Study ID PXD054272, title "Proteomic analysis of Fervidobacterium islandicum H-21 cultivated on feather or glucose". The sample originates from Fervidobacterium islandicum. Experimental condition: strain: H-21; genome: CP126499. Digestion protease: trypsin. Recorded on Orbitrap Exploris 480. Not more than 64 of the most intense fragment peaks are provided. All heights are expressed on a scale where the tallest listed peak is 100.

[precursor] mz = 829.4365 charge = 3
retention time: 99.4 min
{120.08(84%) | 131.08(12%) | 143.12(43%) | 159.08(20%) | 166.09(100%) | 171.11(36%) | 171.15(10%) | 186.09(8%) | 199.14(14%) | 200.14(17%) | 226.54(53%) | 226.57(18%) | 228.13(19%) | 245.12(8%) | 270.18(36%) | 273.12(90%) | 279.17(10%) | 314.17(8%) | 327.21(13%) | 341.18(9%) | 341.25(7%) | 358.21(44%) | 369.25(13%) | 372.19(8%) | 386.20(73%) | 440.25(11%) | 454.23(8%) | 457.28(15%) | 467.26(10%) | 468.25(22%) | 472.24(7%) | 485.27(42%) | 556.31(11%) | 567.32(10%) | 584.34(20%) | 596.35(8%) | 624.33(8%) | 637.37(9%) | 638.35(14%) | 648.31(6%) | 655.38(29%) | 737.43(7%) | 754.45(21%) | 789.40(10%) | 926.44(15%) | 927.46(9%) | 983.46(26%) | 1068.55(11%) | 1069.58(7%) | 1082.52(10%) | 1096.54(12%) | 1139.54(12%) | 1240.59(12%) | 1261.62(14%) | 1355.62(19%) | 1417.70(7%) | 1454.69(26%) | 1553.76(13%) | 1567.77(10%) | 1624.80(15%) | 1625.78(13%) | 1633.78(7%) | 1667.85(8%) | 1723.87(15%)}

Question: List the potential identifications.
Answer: SANIVVAVVDTGVSFTHPDLQGIF, probability 99%

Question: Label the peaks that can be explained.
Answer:
- 120.08: imm(F)
- 131.08: a2
- 143.12: int(VA-CO)
- 159.08: b2
- 166.09: y1
- 171.11: int(VA)
- 171.15: int(VV-CO)
- 186.09: int(AN)
- 199.14: int(VV)
- 200.14: int(NI-CO)
- 228.13: int(NI)
- 245.12: a3
- 270.18: int(VVA)
- 273.12: b3
- 279.17: y2
- 314.17: int(VVD)
- 358.21: a4
- 369.25: int(VVAV)
- 386.20: b4
- 454.23: int(PDLQ)
- 467.26: b5-H2O
- 468.25: b5-NH3
- 485.27: b5
- 567.32: b6-NH3
- 584.34: b6
- 637.37: b7-H2O
- 638.35: b7-NH3
- 655.38: b7
- 737.43: b8-NH3
- 754.45: b8
- 789.40: y7
- 1069.58: b11
- 1261.62: y11
- 1417.70: y13
- 1633.78: y15

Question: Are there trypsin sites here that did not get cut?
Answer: Missed sites: 0.

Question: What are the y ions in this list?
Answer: y1, y2, y7, y11, y13 and y15.

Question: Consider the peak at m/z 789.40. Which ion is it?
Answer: You are looking at y7 at m/z 789.40, which corresponds to the last 7 residues (PDLQGIF), charge 1+.

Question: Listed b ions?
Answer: b2, b3, b4, b5, b6, b7, b8 and b11.